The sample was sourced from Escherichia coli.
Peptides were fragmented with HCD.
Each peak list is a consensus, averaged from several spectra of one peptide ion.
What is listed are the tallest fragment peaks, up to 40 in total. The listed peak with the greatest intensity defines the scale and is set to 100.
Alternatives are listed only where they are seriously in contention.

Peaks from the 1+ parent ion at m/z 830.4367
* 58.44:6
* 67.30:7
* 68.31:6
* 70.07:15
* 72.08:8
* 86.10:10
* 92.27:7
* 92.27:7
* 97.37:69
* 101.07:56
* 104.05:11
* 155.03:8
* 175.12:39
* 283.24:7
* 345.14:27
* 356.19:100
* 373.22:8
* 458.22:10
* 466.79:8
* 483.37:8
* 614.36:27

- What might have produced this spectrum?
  {"SEQLPTR": "very high"}

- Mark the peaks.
  175.12 [y1] | 373.22 [y3] | 614.36 [y5] | 345.14 [b3] | 458.22 [b4] | 70.07 [immonium P] | 86.10 [immonium L/I] | 101.07 [immonium Q]

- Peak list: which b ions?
  b3 and b4.

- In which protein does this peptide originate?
  33 kDa chaperonin (hslO, P0A6Y5), residues 147 to 153.

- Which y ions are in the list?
  y1, y3 and y5.